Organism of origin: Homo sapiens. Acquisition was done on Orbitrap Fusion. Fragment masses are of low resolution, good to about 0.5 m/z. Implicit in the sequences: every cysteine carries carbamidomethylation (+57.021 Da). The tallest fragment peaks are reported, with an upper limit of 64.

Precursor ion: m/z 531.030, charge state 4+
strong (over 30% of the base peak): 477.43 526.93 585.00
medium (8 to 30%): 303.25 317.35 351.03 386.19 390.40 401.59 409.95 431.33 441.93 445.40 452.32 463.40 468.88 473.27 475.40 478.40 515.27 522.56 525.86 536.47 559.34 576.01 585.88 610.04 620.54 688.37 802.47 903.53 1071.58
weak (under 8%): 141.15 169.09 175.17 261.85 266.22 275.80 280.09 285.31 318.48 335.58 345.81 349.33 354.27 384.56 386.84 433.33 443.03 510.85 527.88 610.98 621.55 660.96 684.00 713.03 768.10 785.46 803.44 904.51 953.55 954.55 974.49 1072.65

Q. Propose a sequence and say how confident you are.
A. RKPPAM[Oxidation]GQAPPATNEQKQR 99%

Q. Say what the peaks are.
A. y1 = 175.17, b5^2+ = 275.80, b2 = 285.31, y2 = 303.25, b6^2+ = 349.33, b10^3+ = 351.03, a3 = 354.27, y10^3+ = 390.40, y3 = 431.33, b8^2+ = 441.93, y7^2+ = 452.32, b9^2+ = 477.43, b10^2+ = 525.86, precursor-18^4+ = 526.93, y9^2+ = 536.47, y4 = 559.34, y10-18^2+ = 576.01, y10^2+ = 585.00, b12^2+ = 610.04, y11^2+ = 620.54, y5 = 688.37, y13^2+ = 713.03, y6-17 = 785.46, y6 = 802.47, y6 iso1 = 803.44, y7 = 903.53, y7 iso1 = 904.51, b9 = 953.55, b9 iso1 = 954.55, y9 = 1071.58, y9 iso1 = 1072.65

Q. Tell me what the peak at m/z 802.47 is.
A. The signal at m/z 802.47 corresponds to y6, namely the last 6 residues (NEQKQR), charge 1+.

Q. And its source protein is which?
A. Serine/threonine-protein kinase tousled-like 2 (TLK2, Q86UE8), residues 345 to 363.

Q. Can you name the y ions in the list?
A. y1, y2, y3, y4, y5, y6, y7, y9, y10, y11 and y13.

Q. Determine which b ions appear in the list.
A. b2, b5, b6, b8, b9, b10 and b12.